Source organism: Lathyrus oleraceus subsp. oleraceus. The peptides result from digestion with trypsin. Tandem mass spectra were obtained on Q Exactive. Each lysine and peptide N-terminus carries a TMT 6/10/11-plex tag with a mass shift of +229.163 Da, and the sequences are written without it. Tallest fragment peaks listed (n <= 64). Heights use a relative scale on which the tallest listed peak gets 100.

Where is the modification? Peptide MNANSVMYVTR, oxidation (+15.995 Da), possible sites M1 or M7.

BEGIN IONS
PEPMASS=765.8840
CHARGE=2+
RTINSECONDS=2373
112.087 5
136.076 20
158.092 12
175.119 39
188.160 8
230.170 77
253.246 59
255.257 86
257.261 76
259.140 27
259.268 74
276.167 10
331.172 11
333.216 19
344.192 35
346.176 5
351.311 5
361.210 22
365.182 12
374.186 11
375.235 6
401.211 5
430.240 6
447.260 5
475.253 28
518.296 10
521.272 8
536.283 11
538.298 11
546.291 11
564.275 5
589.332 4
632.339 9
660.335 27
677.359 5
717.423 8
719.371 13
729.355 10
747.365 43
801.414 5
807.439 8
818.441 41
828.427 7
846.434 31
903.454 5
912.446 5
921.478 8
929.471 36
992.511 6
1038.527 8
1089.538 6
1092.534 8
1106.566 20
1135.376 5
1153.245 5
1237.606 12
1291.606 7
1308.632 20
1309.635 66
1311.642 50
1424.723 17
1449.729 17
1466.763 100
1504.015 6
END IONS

b2 at 475.253, b5 at 747.365 and b6 at 846.434: consistent with M7, not with M1. Answer: M7 (MNANSVM(ox)YVTR).

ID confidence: 99%
Peak identities: immonium R-NH3 = 112.09 | immonium Y = 136.08 | y1-NH3 = 158.09 | y1 = 175.12 | tag ion = 230.17 | y2-NH3 = 259.14 | y2 = 276.17 | a1 = 333.22 | b1 = 361.21 | y3 = 375.24 | a2 = 447.26 | b2 = 475.25 | a3 = 518.30 | y4-NH3 = 521.27 | y4 = 538.30 | b3 = 546.29 | a4 = 632.34 | b4 = 660.34 | a5 = 719.37 | b5-H2O = 729.36 | b5 = 747.37 | y7-CH4SO = 807.44 | a6 = 818.44 | b6-H2O = 828.43 | b6 = 846.43 | y8-CH4SO = 921.48 | b7-CH4SO = 929.47 | y9-CH4SO = 992.51 | b8-CH4SO = 1092.53 | y10-CH4SO = 1106.57